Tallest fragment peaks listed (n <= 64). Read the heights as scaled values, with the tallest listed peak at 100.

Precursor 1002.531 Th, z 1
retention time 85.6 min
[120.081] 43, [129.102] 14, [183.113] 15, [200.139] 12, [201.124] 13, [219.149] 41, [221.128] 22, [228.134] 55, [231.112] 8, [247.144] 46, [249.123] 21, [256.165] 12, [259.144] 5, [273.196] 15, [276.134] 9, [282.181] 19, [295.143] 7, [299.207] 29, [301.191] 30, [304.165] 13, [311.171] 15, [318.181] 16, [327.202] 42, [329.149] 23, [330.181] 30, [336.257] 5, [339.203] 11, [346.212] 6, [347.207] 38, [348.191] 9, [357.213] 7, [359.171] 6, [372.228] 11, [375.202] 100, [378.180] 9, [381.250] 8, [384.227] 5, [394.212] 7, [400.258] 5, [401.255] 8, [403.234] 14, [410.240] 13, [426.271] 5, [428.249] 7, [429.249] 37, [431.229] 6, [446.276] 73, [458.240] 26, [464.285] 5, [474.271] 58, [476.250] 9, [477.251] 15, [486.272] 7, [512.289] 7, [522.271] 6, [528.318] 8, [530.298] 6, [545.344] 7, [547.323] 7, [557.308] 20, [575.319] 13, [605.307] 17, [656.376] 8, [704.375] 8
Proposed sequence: FVAGVVTFY
Posterior probability: 80%
Alternatives: FVAGVTVFY (confidence 15%)
The peaks leave doubt about the order of one residue pair.
Precursor neutral mass: 1001.524 Da
Fragment assignments (best match): 375.20 b4, 446.28 a5, 474.27 b5, 228.13 VAG internal, 247.14 b2, 120.08 imm. F, 327.20 VAGV internal, 219.15 a2, 347.21 a4, 330.18 VTF-H2O internal, 329.15 y2, 318.18 b3, 256.17 GVV internal, 348.19 VTF internal, 656.38 b7-H2O, 357.21 GVVT internal

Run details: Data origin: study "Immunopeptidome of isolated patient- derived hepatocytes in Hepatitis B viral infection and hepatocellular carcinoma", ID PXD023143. The sample material stems from Homo sapiens. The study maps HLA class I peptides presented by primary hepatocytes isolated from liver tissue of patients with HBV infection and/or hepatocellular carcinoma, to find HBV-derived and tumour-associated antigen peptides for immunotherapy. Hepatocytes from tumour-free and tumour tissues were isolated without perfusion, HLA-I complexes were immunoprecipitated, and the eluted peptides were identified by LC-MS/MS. Conditions of this sample: extract: HLA-I bound peptides (immunoprecipitation). Digestion: none; peptides measured without protease treatment. Instrument: Orbitrap Fusion Lumos; fragmentation: HCD.